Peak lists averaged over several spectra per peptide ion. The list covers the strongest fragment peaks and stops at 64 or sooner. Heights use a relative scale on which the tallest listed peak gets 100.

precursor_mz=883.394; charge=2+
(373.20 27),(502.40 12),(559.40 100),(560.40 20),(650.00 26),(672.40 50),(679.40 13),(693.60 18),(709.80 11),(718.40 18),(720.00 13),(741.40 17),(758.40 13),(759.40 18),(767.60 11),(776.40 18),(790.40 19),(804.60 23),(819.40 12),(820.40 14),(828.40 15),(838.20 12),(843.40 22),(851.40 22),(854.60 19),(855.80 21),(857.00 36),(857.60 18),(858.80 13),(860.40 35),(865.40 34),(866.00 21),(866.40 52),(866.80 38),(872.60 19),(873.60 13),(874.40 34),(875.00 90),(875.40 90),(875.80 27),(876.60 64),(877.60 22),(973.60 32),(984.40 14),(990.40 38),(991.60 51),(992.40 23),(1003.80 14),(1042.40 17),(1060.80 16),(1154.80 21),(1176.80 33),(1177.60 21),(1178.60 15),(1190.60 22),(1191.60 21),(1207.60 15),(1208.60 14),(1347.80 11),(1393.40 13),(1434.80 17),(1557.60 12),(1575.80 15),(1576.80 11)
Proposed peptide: TDDSGNWNGM[Oxidation]IGEVVR, probability 0.99
PTMs: oxidation on M10; Formula: C72H112N22O28S; Theoretical neutral mass: 1764.7737 Da; Matched intensity: 28%; Backbone bonds with an ion: 9 of 15; Order taken from the database: T1-D3, G5-N6, N8-G9, V14-R16
Fragment assignments:
559.40  y5
672.40  y6
990.40  y9
874.40  precursor-H2O^2+
1176.80  y10
373.20  y3
1190.60  b11-NH3
560.40  y5 isotope
759.40  b7-NH3
776.40  b7
1434.80  y13
1207.60  b11
1393.40  b13
758.40  b7-H2O
819.40  y7
502.40  y4
1347.80  y12

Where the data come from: Sampled organism(s): Danio rerio. Fragmentation technique: CID. Fragment masses are of low resolution, good to about 0.5 m/z.